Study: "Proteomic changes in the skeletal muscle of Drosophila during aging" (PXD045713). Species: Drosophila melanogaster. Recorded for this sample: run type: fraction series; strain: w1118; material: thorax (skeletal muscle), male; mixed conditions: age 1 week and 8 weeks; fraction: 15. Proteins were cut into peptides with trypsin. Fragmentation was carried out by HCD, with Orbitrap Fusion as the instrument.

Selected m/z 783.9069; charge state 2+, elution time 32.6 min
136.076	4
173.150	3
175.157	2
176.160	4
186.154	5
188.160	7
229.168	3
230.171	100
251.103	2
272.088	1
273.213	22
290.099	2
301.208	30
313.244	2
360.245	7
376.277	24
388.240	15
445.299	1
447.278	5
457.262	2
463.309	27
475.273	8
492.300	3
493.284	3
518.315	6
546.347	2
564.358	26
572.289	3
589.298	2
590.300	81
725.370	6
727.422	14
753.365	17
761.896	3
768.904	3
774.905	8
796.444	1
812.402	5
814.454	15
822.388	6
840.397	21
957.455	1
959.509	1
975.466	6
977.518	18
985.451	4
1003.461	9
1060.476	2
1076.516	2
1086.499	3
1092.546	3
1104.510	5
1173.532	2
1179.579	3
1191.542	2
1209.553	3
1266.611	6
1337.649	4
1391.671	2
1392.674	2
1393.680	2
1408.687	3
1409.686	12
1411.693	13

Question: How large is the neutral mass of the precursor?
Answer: 1565.799 Da, the result of (m/z minus 1.00728) times 2.

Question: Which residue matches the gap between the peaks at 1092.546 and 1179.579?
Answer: The peaks are 87.033 apart, matching serine (S) with residue mass 87.032.

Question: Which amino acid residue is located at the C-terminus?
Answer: Lysine, i.e. K.

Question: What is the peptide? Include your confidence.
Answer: [TMT6plex]-ASSDYSYTSK[TMT6plex]
Probability correct: 0.99

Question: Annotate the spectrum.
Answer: [(376.277, "y(1)"), (463.309, "y(2)"), (564.358, "y(3)"), (727.422, "y(4)"), (814.454, "y(5)"), (977.518, "y(6)"), (1092.546, "y(7)"), (1179.579, "y(8)"), (1266.611, "y(9)"), (301.208, "b(1)"), (388.240, "b(2)"), (475.273, "b(3)"), (590.300, "b(4)"), (753.365, "b(5)"), (840.397, "b(6)"), (1003.461, "b(7)"), (1104.510, "b(8)"), (1191.542, "b(9)"), (445.299, "y(2)-H2O"), (546.347, "y(3)-H2O"), (796.444, "y(5)-H2O"), (959.509, "y(6)-H2O"), (457.262, "b(3)-H2O"), (572.289, "b(4)-H2O"), (822.388, "b(6)-H2O"), (985.451, "b(7)-H2O"), (1086.499, "b(8)-H2O"), (1173.532, "b(9)-H2O"), (273.213, "a(1)"), (360.245, "a(2)"), (447.278, "a(3)"), (725.370, "a(5)"), (812.402, "a(6)"), (975.466, "a(7)"), (1076.516, "a(8)"), (774.905, "precursor-H2O++"), (251.103, "int YS"), (272.088, "int SSD-H2O"), (290.099, "int SSD"), (136.076, "Y immonium"), (230.171, "intact tag")]